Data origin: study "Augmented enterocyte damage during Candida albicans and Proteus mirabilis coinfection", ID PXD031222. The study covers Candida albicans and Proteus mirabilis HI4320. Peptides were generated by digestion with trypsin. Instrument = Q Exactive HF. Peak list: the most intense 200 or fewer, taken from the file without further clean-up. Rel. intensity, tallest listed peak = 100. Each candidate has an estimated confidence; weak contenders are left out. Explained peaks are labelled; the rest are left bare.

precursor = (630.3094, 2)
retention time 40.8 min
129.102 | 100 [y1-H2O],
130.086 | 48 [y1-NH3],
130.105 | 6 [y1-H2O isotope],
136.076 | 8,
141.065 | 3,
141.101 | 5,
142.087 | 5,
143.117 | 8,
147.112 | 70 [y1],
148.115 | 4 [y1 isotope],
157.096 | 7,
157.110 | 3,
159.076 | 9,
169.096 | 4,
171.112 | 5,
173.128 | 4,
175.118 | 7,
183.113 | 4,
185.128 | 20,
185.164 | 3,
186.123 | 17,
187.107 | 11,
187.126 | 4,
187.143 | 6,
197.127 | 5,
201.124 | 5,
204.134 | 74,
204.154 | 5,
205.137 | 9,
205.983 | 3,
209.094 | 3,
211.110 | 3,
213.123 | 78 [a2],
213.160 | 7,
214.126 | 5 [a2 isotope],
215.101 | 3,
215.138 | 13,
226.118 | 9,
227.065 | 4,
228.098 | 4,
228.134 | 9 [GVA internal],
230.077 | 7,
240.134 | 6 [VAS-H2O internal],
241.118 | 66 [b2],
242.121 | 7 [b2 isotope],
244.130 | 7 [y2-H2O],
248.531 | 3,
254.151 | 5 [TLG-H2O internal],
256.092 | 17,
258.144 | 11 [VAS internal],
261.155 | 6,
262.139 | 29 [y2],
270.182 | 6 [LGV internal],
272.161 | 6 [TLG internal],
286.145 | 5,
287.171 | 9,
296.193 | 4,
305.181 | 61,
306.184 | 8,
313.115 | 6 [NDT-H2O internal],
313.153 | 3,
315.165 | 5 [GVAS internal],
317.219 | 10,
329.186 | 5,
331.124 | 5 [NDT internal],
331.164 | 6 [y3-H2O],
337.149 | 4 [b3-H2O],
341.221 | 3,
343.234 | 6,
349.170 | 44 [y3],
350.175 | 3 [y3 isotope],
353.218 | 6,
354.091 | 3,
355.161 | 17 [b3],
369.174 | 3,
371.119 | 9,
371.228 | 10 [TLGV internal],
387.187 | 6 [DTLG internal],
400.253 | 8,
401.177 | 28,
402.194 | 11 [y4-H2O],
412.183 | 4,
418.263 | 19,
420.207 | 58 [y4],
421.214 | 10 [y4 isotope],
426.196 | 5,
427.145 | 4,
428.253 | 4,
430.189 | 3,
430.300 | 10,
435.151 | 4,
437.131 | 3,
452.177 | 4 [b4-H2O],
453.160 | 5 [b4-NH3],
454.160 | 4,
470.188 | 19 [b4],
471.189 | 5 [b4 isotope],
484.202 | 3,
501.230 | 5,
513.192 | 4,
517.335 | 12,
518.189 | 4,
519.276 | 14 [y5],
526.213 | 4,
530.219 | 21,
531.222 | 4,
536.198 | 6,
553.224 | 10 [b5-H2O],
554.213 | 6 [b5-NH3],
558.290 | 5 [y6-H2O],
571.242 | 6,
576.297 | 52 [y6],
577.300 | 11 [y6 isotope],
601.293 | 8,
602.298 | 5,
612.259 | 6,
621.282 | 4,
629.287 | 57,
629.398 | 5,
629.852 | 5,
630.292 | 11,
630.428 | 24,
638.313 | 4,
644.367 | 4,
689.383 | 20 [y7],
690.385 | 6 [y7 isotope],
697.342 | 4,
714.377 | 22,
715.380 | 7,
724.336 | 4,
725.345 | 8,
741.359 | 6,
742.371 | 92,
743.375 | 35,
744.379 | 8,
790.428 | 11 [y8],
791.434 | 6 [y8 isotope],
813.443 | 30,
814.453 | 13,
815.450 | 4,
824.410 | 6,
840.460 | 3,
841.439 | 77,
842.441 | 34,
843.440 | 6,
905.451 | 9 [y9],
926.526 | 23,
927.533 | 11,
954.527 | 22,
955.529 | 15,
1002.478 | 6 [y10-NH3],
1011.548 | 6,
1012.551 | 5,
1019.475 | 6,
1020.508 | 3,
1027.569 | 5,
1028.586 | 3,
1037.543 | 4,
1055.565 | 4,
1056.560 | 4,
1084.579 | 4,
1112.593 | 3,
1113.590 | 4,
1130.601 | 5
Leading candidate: [Delta:H(2)C(2)]-VDNDTLGVASDK 85% / something else 15%
Precursor mass error: +0.1 ppm